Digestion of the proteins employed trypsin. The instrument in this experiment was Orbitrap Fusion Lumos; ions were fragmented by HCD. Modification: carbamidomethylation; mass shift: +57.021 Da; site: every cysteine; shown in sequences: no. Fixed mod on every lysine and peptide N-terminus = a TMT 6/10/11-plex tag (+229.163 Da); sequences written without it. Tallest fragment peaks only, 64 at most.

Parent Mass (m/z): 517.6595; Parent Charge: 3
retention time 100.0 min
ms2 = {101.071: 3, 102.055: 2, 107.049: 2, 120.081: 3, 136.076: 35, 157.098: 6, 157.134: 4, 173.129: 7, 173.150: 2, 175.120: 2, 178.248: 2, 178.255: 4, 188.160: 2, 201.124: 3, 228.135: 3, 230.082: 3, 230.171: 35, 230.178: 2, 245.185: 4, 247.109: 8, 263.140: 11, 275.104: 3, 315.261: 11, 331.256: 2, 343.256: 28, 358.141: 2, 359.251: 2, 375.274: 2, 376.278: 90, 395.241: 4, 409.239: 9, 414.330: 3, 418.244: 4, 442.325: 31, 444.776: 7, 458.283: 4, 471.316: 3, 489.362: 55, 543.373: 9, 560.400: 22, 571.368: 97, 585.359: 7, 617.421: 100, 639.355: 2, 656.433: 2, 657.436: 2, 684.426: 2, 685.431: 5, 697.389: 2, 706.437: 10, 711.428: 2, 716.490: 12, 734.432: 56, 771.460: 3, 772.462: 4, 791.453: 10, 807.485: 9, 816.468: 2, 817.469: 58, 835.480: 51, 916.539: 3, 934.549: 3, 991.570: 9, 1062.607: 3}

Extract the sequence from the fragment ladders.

The neutral mass calculated from the precursor m/z 517.6595 and charge 3+ is 1549.957 Da.

Reading from the C-terminal end, the y series starts at water plus a proton (19.018):
y1 376.278: +357.260 = K(+229.16)
y2 489.362: +113.084 = L/I
y3 560.400: +71.038 = A
y4 617.421: +57.021 = G
y5 716.490: +99.069 = V
How far from the last y ion to MH+? 834.47 = a gap that this step does not resolve

b series from the N-terminal end, starting value H+ (1.007):
b1 343.256: +342.249 = L/I with the terminal +229.16
b2 442.325: +99.069 = V
b3 571.368: +129.043 = E
b4 734.432: +163.064 = Y
b5 835.480: +101.048 = T
b6 934.549: +99.069 = V
b7 991.570: +57.021 = G
b8 1062.607: +71.037 = A
How far from the last b ion to MH+ minus water? 470.35 = a gap consistent with K(+229.16) + L/I

The spectrum is assigned to IVEYTVGALK, calculated mass 1549.949 Da. The mass differences alone cannot distinguish L from I.

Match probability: 0.99
Assignments: y1 376.278 | y2 489.362 | y2^2 245.185 | y3 560.400 | y4 617.421 | y5 716.490 | b1 343.256 | b2 442.325 | b3 571.368 | b4 734.432 | b5 835.480 | b6 934.549 | b7 991.570 | b8 1062.607 | y1-17 359.251 | b5-18 817.469 | b6-18 916.539 | a1 315.261 | a2 414.330 | a3 543.373 | a4 706.437 | a5 807.485 | VG internal 157.098 | TV-28 internal 173.129 | TV internal 201.124 | VGA internal 228.135 | imm E 102.055 | imm Y 136.076 | tag ion 230.171